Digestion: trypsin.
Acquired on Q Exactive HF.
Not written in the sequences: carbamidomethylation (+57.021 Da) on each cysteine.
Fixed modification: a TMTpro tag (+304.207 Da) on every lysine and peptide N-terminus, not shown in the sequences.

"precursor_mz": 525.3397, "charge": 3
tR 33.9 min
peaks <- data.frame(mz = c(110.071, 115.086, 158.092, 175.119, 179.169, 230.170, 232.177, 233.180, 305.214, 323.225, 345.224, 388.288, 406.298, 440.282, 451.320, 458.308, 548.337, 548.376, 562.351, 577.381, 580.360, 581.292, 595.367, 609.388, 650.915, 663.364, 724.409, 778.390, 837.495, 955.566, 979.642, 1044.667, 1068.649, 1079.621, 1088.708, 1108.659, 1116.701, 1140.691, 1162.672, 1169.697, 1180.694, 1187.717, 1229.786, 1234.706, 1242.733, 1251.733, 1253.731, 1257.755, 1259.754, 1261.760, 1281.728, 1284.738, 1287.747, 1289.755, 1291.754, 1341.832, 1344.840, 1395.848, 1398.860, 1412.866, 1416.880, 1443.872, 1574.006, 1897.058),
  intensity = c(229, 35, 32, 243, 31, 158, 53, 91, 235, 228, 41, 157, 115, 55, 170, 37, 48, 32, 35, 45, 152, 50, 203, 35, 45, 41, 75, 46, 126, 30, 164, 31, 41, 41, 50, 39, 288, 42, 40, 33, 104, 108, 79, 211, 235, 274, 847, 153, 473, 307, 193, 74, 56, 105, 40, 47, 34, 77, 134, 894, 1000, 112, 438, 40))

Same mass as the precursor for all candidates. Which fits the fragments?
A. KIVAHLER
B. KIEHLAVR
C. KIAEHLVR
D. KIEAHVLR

B; KIEHLAVR.

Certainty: very high, 99%
Fragment annotation: 1574.006 (parent) | 1116.701 (b4) | 175.119 (y1) | 305.214 (intact tag) | 110.071 (imm(H)) | 595.367 (y5) | 979.642 (b3) | 837.495 (y7) | 1229.786 (b5) | 724.409 (y6) | 1088.708 (a4) | 650.915 (b6 2+) | 345.224 (y3) | 458.308 (y4) | 158.092 (y1-NH3)